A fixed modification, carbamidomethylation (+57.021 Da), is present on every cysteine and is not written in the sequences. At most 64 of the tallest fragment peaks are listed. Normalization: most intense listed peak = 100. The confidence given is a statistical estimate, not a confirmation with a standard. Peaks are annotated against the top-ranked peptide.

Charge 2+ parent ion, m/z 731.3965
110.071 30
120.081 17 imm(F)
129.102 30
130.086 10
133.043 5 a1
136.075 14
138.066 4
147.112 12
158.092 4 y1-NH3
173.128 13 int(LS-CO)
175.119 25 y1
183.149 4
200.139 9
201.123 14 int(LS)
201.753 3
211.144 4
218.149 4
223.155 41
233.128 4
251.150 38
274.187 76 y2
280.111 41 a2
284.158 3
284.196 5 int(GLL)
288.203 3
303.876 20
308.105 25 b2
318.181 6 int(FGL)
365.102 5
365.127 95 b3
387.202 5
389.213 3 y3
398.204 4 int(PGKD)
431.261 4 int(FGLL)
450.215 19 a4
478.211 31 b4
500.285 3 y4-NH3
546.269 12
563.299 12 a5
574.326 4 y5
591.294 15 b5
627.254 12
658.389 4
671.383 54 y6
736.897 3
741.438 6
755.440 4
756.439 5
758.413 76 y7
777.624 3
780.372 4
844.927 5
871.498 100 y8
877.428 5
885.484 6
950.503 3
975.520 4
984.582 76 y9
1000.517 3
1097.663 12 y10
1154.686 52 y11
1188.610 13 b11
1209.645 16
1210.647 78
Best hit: CFGLLLSPGKDVR
Certainty: secure, 99%
PTMs: only the fixed ones
Theoretical neutral mass: 1460.7810 Da
Precursor error: -1.7 ppm
Matched intensity: 66%
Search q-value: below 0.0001
From protein: Rab GTPase-activating protein 1 (RABGAP1, Q9Y3P9)
Species: Homo sapiens
Order not fixed by the main ion series: C1-F2, G9-K10

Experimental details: Biological source: Homo sapiens. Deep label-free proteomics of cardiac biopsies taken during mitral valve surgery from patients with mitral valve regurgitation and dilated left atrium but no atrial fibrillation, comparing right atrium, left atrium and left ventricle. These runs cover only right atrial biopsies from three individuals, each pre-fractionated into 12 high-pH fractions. Sample details: material: right atrium biopsy; clinical group: mitral valve regurgitation; fraction: 6. Proteins were subjected to digestion with trypsin. Spectra were recorded on Q Exactive using HCD fragmentation.